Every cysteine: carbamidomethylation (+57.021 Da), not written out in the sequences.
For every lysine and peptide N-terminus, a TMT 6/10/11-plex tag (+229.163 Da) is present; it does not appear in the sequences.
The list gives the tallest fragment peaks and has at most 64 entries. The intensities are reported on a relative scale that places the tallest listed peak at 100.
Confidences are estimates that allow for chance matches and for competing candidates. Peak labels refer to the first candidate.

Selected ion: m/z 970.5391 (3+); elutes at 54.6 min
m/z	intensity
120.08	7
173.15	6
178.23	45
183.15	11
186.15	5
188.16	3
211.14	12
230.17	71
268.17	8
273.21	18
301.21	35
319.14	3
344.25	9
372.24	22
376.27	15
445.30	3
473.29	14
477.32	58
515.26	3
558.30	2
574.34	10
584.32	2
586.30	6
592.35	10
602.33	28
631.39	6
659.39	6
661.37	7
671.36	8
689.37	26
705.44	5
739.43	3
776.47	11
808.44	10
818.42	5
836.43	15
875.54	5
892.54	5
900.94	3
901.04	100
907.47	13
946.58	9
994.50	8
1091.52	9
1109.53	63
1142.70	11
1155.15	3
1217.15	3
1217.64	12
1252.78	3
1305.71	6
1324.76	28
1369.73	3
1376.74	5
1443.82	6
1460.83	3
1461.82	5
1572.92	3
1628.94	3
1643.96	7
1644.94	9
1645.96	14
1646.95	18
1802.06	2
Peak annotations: 120.08 [imm F]; 230.17 [tag ion]; 268.17 [int(PVA)]; 273.21 [a1]; 301.21 [b1]; 344.25 [a2]; 372.24 [b2]; 376.27 [y1]; 445.30 [a3]; 473.29 [b3]; 477.32 [y2]; 574.34 [y3-H2O]; 584.32 [b4-H2O]; 592.35 [y3]; 602.33 [b4]; 659.39 [int(P(ox)ILYR)]; 661.37 [a5]; 671.36 [b5-H2O]; 689.37 [b5]; 705.44 [y4]; 776.47 [y5]; 808.44 [a6]; 818.42 [b6-H2O]; 836.43 [b6]; 875.54 [y6]; 892.54 [y14-NH3 2+]; 901.04 [y14 2+]; 907.47 [b7]; 946.58 [y7]; 994.50 [b8]; 1091.52 [b9-H2O]; 1109.53 [b9]; 1142.70 [y9]; 1217.15 [b21 2+]
Rank 1: AATESFASDP(ox)ILYRPVAVALDTK, 0.30; or AATESFASDPILYRP(ox)VAVALDTK, 0.15; or none of these, 0.55
These differ only in where the modification sits.

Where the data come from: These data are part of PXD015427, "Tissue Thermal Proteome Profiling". Sample: Rattus norvegicus. Digestion: trypsin. Recorded with HCD fragmentation (instrument: Q Exactive).